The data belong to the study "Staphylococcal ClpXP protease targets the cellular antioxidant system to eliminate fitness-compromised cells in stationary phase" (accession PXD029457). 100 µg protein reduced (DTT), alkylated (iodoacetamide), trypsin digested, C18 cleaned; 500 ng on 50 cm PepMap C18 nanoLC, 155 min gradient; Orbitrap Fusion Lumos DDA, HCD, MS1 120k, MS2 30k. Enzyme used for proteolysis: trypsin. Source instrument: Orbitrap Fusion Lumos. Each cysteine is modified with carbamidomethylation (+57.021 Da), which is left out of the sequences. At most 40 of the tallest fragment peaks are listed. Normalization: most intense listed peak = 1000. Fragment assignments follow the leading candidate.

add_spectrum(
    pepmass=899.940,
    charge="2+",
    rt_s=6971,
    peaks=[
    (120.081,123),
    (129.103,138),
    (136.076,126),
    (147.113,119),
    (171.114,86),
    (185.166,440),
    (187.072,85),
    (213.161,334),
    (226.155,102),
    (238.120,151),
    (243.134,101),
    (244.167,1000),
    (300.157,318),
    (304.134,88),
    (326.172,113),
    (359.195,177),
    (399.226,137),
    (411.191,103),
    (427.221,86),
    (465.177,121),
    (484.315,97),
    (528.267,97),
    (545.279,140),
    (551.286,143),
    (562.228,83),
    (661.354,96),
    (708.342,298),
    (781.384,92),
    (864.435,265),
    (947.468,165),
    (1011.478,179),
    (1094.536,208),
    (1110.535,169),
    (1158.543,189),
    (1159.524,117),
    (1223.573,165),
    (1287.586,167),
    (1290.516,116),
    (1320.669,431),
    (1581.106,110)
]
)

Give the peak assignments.
147.11 → y1 +K
244.17 → y2 +P
359.20 → y3 +D
545.28 → y4 +W
708.34 → y5 +Y
864.44 → y7 +GV
1011.48 → y8 +M[Oxidation]
1158.54 → y9 +F
1287.59 → y10 +E
213.16 → b2 +VL
399.23 → b4 +EG
129.10 → y1-H2O
226.16 → y2-H2O
947.47 → y8-CH4SO
1094.54 → y9-CH4SO
185.17 → a2
171.11 → internal GL
187.07 → internal EG
300.16 → internal LEG
304.13 → internal M[Oxidation]GV
120.08 → immonium F
136.08 → immonium Y

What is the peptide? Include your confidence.
VLEGLEFM[Oxidation]GVYWDPK (very high, 99%)

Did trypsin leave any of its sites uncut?
No missed sites.

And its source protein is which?
Acetate kinase (ackA, Q931P6), residues 342 to 356.

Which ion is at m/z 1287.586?
At m/z 1287.586: y10, corresponding to the last 10 residues (EFMGVYWDPK), charge 1+.